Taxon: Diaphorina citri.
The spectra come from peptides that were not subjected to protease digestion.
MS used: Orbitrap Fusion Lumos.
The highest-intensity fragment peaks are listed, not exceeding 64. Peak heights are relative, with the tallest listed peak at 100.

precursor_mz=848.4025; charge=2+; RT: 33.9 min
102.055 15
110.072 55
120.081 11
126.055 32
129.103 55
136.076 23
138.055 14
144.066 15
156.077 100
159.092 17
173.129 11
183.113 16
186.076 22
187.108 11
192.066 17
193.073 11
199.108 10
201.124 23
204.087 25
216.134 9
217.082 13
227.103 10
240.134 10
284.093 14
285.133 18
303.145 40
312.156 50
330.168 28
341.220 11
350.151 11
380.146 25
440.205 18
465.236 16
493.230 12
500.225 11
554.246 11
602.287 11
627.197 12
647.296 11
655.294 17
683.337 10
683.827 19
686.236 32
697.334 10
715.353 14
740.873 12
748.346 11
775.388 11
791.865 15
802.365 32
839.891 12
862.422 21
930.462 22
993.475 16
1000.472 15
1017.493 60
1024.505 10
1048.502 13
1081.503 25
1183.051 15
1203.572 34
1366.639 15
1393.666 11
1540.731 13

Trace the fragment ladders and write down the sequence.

The uncharged mass of the precursor at m/z 848.4025 (2+) is 1694.790 Da.

For the y series, read from the C-terminus and start from water plus a proton (19.018):
y1 156.077: +137.059 = H
y2 303.145: +147.068 = F
y3 440.205: +137.060 = H
y4 554.246: +114.041 = N
y5 655.294: +101.048 = T
y6 802.365: +147.071 = F
y7 930.462: +128.097 = K
y8 1017.493: +87.031 = S
y9 1203.572: +186.079 = W
y10 1366.639: +163.067 = Y
Between the last y ion and the whole peptide (MH+): 329.16 = an open gap

Reading from the N-terminal end, the b series starts at a proton (1.007):
b2 201.124: +200.117 = a mass that would fit L/I + S, or T + V
b3 330.168: +129.044 = E
b4 493.230: +163.062 = Y
b 1393.666: +900.436 = an open gap
b 1540.731: +147.065 = F
Spacing between the final b ion and MH+ minus water: 137.06 = H

From these steps alone: (200.117 Da)EYWSKFTNHFH.

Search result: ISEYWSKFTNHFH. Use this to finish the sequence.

Gap 200.117 -> IS (200.116)
Whole peptide: calculated 1694.784 Da, measured 1694.790.

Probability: 0.99
Identified fragments: 102.06 is immonium E, 110.07 is immonium H, 120.08 is immonium F, 136.08 is immonium Y, 156.08 is y(1), 159.09 is immonium W, 173.13 is a(2), 183.11 is b(2)-H2O, 201.12 is b(2), 216.13 is internal SK, 217.08 is internal SE, 285.13 is y(2)-H2O, 303.15 is y(2), 312.16 is b(3)-H2O, 330.17 is b(3), 350.15 is internal YW, 380.15 is internal SEY, 440.21 is y(3), 465.24 is a(4), 493.23 is b(4), 500.23 is internal FTNH, 554.25 is y(4), 602.29 is y(9)(2+), 655.29 is y(5), 683.83 is y(10)(2+), 697.33 is b(11)(2+), 748.35 is y(11)(2+), 791.87 is y(12)(2+), 802.37 is y(6), 839.89 is prec-NH3(2+), 930.46 is y(7), 1000.47 is y(8)-NH3, 1017.49 is y(8), 1203.57 is y(9), 1366.64 is y(10), 1393.67 is b(11), 1540.73 is b(12)